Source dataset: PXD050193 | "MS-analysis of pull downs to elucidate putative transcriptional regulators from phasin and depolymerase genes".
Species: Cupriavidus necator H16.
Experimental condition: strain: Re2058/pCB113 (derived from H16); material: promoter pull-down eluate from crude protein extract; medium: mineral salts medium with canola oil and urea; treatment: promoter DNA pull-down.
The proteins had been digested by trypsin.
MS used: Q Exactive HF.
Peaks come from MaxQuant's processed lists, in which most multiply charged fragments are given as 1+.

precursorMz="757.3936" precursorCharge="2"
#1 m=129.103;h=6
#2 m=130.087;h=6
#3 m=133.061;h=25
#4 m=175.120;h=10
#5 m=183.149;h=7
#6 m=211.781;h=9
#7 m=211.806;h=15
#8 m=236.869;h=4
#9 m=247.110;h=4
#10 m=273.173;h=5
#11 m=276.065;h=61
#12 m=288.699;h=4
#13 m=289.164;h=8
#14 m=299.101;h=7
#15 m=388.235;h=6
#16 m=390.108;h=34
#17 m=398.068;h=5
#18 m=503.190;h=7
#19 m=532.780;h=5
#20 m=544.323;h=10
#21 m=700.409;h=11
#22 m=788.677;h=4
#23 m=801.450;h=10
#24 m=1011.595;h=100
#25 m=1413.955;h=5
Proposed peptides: {"DC[Carbamidomethyl]NLPLTGVGVVNR": "confident"}
PTMs: carbamidomethylation on C2 | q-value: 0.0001
Identified fragments: y10+ 1011.595; b2+ 276.065; b3+ 390.108; y7+ 700.409; y8+ 801.450; y1+ 175.120; y5+ 544.323; y2+ 289.164; b4+ 503.190; y3+ 388.235